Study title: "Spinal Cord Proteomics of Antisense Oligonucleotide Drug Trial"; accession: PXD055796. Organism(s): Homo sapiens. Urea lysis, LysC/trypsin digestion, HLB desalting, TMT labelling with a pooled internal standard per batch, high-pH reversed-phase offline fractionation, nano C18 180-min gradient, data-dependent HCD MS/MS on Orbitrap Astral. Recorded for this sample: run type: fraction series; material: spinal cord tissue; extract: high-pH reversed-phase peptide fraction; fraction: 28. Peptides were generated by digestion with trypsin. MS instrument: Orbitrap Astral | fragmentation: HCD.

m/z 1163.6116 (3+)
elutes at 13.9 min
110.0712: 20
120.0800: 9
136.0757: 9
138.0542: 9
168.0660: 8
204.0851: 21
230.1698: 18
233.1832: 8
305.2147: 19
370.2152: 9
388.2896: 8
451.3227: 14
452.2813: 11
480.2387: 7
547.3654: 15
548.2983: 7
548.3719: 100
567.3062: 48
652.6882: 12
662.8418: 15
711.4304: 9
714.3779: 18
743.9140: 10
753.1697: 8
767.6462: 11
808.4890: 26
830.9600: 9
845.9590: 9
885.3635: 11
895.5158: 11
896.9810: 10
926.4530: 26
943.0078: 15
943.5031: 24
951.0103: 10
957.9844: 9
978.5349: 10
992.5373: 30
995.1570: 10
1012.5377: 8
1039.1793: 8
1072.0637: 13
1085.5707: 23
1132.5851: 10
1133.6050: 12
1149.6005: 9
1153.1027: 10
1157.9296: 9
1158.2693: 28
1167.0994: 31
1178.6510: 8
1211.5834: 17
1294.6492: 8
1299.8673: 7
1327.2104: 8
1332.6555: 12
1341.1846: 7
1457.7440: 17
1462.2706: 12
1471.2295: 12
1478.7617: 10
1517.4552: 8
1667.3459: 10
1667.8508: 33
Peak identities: 548.3719 is y2; 567.3062 is b2; 1167.0994 is b17^2; 992.5373 is b15^2; 1158.2693 is precursor-17^3 M+1; 808.4890 is y4; 926.4530 is b5; 943.5031 is b14^2 M+1; 1085.5707 is b16^2; 110.0712 is Imm-H; 305.2147 is tag ion; 714.3779 is b3; 943.0078 is b14^2; 662.8418 is b8^2; 451.3227 is y1; 1471.2295 is b22^2; 1332.6555 is b20-17^2; 895.5158 is y5; 452.2813 is b1; 1157.9296 is precursor-17^3; 120.0800 is Imm-F; 845.9590 is b12^2; 136.0757 is Imm-Y; 711.4304 is y3; 1341.1846 is b20^2
Likeliest peptide: (+304.21)-FDFPDELRPAVVHGVWYFNSPYPK(+304.21)
Certainty: confident
PTMs: a TMTpro tag on the N-terminus and a TMTpro tag on K24
Molecular formula: C156[13C]14H240N34[15N]4O41
Calculated monoisotopic mass: 3487.8214 Da
Share of listed intensity explained: 56%
Bonds covered: 15 of 23
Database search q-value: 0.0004
Protein: Myelin-associated glycoprotein (MAG, P20916)
Position in protein: 44-67
Taxon: Homo sapiens
Observed mass: 3487.813 Da
Order not shown by the fragments: P4-D5, E6-R8, P9-V12, H13-G14, F18-N19